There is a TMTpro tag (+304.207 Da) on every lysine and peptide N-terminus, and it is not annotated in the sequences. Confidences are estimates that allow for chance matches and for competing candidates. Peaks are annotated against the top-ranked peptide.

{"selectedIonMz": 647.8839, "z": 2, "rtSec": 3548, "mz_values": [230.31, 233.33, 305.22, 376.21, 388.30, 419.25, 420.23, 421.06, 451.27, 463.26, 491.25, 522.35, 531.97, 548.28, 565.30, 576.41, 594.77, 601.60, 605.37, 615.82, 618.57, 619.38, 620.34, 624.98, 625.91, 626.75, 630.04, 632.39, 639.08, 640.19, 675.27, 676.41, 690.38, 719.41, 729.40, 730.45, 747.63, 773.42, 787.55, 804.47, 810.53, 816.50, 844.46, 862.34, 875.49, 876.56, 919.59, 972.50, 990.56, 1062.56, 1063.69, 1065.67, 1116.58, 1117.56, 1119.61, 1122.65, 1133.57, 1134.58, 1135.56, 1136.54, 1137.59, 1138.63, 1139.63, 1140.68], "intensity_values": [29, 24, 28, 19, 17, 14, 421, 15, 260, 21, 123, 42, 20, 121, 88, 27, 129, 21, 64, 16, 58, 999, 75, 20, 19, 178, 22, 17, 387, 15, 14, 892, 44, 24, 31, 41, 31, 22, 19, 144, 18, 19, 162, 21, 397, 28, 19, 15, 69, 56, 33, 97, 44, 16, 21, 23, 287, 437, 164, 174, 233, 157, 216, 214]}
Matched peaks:
- 420.23: b(1)
- 421.06: b(1) isotope
- 451.27: y(1)
- 463.26: a(2)
- 491.25: b(2)
- 522.35: y(2)
- 548.28: b(3)
- 619.38: y(3)
- 620.34: y(3) isotope
- 639.08: p-18^2
- 676.41: b(4)
- 729.40: y(4)-18
- 730.45: y(4)-17
- 773.42: b(5)
- 804.47: y(5)
- 844.46: b(6)
- 875.49: y(6)
- 876.56: y(6) isotope
Matches: {"DAGQPAK": "99%"}
Elemental formula: C44[13C]14H97N11[15N]4O17; Calculated monoisotopic mass: 1293.7538 Da; Precursor error: -0.4 ppm; Intensity explained: 56%; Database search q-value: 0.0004; Organism: Mus musculus; Measured neutral mass: 1293.753 Da

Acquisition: The sample was prepared from Mus musculus. Recorded for this sample: strain: E14 embryonic stem cells, DPY30-mAID; material: cells; extract: immunoprecipitate; mixed conditions: vehicle (DMSO) 0 h and auxin 8 h; anti-RNA polymerase II and IgG control pull-downs. The digestion used trypsin. The spectra come from Orbitrap Fusion Lumos, and fragmentation was by CID. Fragment tolerance: 0.5 m/z.